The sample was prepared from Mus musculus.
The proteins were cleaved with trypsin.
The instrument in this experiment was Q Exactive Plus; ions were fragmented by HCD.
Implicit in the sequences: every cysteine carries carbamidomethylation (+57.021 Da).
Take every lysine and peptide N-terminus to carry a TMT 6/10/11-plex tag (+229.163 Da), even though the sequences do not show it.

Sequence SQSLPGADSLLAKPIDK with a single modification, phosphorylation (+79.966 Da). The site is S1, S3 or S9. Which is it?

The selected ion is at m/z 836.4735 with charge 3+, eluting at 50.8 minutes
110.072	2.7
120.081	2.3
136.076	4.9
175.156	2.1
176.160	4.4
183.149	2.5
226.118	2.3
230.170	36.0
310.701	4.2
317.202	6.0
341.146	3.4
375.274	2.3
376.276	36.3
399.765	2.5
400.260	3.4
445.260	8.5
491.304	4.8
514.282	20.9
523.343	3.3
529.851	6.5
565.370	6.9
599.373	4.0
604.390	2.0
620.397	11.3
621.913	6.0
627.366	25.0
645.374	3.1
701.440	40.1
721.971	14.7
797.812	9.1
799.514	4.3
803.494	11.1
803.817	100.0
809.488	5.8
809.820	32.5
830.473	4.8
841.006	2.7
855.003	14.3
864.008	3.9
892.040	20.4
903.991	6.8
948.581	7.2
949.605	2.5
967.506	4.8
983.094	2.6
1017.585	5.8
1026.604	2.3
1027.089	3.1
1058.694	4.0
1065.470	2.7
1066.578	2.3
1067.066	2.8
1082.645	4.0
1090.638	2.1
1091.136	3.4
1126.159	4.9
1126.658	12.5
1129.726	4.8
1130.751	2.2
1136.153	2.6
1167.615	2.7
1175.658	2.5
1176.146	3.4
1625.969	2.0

The assignment to S3 agrees with b(1) at 317.202 and b(2) at 445.260, while the assignment to S1 does not. It is S3, and not S9, that fits y(9)^2 at 721.971, y(13)^2 at 892.040 and y(14)^2 at 948.581. So it is S3: SQS(+79.97)LPGADSLLAKPIDK.

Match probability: 99%
Matched peaks:
226.118  internal-PGA
230.170  whole tag
317.202  b(1)
341.146  internal-PGAD
376.276  y(1)
445.260  b(2)
491.304  y(2)
514.282  b(3)-H3PO4
529.851  y(5)^2
565.370  y(6)^2
604.390  y(3)
621.913  y(7)^2
627.366  b(4)-H3PO4
701.440  y(4)
721.971  y(9)^2
803.817  p-H3PO4^3
830.473  p-H2O^3
855.003  b(13)-H3PO4^2
892.040  y(13)^2
903.991  b(13)^2
948.581  y(14)^2
967.506  b(8)-H3PO4
983.094  y(15)-H3PO4^2
1017.585  b(16)-H3PO4^2
1058.694  y(5)
1066.578  b(16)^2
1129.726  y(6)
1167.615  b(10)-H3PO4